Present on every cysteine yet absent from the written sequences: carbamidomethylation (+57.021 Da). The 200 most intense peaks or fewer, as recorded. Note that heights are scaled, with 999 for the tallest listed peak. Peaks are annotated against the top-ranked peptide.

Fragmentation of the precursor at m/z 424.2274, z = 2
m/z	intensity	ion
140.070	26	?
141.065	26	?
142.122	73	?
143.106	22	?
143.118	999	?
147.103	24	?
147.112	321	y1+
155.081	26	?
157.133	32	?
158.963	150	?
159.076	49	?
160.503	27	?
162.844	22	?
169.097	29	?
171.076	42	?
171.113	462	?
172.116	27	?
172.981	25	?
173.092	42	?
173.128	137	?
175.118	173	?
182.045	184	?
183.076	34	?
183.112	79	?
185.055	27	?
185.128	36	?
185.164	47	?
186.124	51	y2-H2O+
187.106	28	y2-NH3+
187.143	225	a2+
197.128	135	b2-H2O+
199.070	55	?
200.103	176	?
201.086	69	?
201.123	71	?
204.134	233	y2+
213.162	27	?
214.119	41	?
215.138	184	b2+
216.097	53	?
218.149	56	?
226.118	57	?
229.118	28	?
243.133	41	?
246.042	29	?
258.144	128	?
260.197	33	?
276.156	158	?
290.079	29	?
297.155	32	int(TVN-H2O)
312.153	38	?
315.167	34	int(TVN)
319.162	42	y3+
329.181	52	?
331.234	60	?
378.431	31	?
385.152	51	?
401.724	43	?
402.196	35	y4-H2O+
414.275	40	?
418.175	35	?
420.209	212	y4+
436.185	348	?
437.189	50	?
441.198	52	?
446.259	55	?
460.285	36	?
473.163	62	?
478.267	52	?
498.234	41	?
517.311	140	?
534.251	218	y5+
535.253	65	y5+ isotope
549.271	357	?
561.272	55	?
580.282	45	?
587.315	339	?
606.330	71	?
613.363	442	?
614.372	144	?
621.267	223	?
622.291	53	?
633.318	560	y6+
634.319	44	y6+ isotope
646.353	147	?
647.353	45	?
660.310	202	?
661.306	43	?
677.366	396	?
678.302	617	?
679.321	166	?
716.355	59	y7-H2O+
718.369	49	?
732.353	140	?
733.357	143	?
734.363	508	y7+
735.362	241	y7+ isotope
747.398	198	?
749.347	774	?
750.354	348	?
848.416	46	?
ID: ITVNTDGK - 0.90
Mods: none
Precursor mass error: -5.2 ppm
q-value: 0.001
Protein's organism: Bdellovibrio bacteriovorus
Measured neutral mass: 846.440 Da
Order taken from the database: none

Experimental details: Experimental condition: organism: Bdellovibrio bacteriovorus; material: cells; extract: whole cell extract; method: Q Exactive, HCD, 120 min gradient. Proteolysis: trypsin. Fragmentation was done with HCD.